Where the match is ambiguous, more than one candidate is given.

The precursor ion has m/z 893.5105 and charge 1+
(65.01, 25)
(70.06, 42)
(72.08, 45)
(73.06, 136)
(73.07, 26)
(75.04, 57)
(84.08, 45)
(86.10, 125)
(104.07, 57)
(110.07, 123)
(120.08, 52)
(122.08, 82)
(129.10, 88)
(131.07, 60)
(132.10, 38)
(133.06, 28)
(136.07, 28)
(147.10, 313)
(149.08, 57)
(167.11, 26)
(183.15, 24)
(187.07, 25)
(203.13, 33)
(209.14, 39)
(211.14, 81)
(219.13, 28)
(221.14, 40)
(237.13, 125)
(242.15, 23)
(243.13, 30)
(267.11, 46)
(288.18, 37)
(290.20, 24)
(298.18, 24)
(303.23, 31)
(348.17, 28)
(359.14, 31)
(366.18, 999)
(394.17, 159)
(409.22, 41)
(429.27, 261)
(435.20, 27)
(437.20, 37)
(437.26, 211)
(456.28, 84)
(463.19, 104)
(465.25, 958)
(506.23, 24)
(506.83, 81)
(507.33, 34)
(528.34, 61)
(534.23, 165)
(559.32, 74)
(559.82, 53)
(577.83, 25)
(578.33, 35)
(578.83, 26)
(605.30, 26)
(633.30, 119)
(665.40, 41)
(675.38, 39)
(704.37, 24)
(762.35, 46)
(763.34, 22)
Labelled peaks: 366.18 -> b3, 465.25 -> b4, 429.27 -> y4, 237.13 -> HV internal, 86.10 -> imm. L/I, 110.07 -> imm. H, 211.14 -> PL internal, 528.34 -> y5, 267.11 -> EH internal, 72.08 -> imm. V, 70.06 -> imm. P, 665.40 -> y6, 675.38 -> b6, 209.14 -> HV-CO internal, 132.10 -> y1, 219.13 -> y2, 183.15 -> PL-CO internal, 298.18 -> PLS internal
Best candidate: VEHVPLSL (prob. 0.99)
Formula: C41H68N10O12; Precursor error: +1.6 ppm; Cleavages seen: 5 of 7; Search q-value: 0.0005; Protein: Proteasome subunit beta type-1 (PSMB1, P20618); Taxon: Homo sapiens; Neutral mass: 892.503 Da

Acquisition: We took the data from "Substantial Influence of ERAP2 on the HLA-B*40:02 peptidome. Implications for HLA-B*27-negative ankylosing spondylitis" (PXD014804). The material is from Homo sapiens. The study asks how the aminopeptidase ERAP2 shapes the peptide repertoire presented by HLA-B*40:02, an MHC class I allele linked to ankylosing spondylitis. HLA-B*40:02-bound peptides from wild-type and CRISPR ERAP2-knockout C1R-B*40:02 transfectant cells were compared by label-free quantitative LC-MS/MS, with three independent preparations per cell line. The peptides under study were measured in the absence of a protease digestion step. Peptides were fragmented with HCD and the spectra were recorded on Q Exactive.